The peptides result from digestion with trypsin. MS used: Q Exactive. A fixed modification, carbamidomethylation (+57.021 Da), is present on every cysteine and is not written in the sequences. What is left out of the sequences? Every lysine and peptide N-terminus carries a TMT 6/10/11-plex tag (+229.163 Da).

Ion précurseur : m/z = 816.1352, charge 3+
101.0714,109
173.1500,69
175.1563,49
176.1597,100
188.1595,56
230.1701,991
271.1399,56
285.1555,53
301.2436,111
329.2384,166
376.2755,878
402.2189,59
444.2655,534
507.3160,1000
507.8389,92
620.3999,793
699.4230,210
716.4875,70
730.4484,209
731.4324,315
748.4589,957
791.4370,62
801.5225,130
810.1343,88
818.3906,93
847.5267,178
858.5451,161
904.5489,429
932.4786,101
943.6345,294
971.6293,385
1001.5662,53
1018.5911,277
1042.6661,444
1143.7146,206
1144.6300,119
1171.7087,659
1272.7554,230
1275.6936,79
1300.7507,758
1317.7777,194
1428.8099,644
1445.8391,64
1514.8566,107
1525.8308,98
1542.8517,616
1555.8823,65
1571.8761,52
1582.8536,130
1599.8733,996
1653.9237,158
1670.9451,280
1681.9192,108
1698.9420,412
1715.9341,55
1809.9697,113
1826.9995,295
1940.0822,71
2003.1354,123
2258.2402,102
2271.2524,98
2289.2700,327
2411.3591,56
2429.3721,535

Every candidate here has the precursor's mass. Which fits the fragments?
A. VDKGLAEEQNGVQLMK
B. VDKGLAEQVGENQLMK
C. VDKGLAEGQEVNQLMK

(A)
b and y ions matched in the spectrum: 23 for A, 16 for B and 16 for C.

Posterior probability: 99%
Annotation:
376.2755  y1
507.3160  y2
620.3999  y3
748.4589  y4
847.5267  y5
904.5489  y6
1018.5911  y7
1275.6936  y9
2003.1354  y14
329.2384  b1
444.2655  b2
801.5225  b3
858.5451  b4
971.6293  b5
1042.6661  b6
1171.7087  b7
1300.7507  b8
1428.8099  b9
1542.8517  b10
1599.8733  b11
1698.9420  b12
1826.9995  b13
1940.0822  b14
730.4484  y4-H2O
731.4324  y4-NH3
1001.5662  y7-NH3
1525.8308  b10-NH3
1582.8536  b11-NH3
791.4370  b11-H2O^2+
1681.9192  b12-NH3
1809.9697  b13-NH3
301.2436  a1
943.6345  a5
1143.7146  a7
1272.7554  a8
1514.8566  a10
1571.8761  a11
1670.9451  a12
810.1343  precursor-H2O^3+
271.1399  NGV internal
285.1555  GVQ internal
101.0714  imm(Q)
230.1701  whole tag